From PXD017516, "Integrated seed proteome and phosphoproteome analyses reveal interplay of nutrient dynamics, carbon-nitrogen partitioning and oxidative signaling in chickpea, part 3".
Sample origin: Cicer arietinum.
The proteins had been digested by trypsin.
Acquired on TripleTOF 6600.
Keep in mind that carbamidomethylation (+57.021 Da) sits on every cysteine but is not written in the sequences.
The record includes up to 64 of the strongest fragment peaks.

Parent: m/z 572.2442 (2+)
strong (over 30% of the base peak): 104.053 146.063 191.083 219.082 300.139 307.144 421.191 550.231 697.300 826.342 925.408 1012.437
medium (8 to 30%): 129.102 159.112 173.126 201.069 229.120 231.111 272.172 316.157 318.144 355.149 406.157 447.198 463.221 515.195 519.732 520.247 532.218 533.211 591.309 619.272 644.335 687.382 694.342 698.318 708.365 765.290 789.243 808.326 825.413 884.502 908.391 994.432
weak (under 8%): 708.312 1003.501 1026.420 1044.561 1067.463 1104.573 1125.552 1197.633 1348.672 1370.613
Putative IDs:
1. MSVEFENCK | 99%
Mods: only the fixed ones; Precursor error: +0.2 ppm; Matched intensity: 69%; Cleavages seen: 7 of 8; Stretches of unproven order: C8-K9
Labelled peaks: imm M 104.05, y(1)-H2O 129.10, a(2) 191.08, b(2)-H2O 201.07, b(2) 219.08, VE internal 229.12, b(3)-H2O 300.14, y(2) 307.14, b(3) 318.14, y(3) 421.19, b(4) 447.20, SVEF internal 463.22, y(4)-H2O 532.22, y(4)-NH3 533.21, y(4) 550.23, y(5) 697.30, y(6)-H2O 808.33, y(6) 826.34, y(7)-NH3 908.39, y(7) 925.41, y(8)-H2O 994.43, y(8) 1012.44